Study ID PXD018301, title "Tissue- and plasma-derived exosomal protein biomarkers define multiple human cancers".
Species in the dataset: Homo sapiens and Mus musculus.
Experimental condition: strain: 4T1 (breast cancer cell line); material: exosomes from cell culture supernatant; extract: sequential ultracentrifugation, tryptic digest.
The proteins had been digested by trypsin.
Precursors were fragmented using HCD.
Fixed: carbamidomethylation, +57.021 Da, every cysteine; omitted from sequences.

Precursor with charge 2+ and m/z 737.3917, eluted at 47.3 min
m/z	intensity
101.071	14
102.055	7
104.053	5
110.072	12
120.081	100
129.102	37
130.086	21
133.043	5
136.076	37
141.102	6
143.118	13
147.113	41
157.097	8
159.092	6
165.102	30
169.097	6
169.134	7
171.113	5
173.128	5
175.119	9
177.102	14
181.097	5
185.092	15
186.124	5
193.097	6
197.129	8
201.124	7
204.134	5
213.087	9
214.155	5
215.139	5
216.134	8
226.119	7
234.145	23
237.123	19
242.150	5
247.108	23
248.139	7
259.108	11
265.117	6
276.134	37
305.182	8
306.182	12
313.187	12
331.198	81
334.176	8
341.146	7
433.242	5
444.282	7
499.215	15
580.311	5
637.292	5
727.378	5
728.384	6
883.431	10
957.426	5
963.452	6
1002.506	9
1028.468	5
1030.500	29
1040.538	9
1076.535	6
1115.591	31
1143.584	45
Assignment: TYTDRVFFLPSK - almost certain, 99%
Mods: none; Calculated monoisotopic mass: 1472.7664 Da; Error: +1.7 ppm; Intensity explained: 61%; Backbone bonds with an ion: 7 of 11; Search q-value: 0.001; Measured neutral mass: 1472.769 Da; Residues whose order the peaks leave open: T1-Y2, T3-R5, V6-F7
Annotation: 120.081 = imm(F), 129.102 = y_1-H2O, 130.086 = y_1-NH3, 136.076 = imm(Y), 147.113 = y_1, 157.097 = int PS-CO, 185.092 = int PS, 216.134 = y_2-H2O, 234.145 = y_2, 237.123 = a_2, 247.108 = b_2-H2O, 265.117 = b_2, 313.187 = y_3-H2O, 331.198 = y_3, 444.282 = y_4, 637.292 = b_5, 728.384 = parent-H2O^2, 883.431 = b_7, 1002.506 = a_8, 1030.500 = b_8, 1115.591 = a_9, 1143.584 = b_9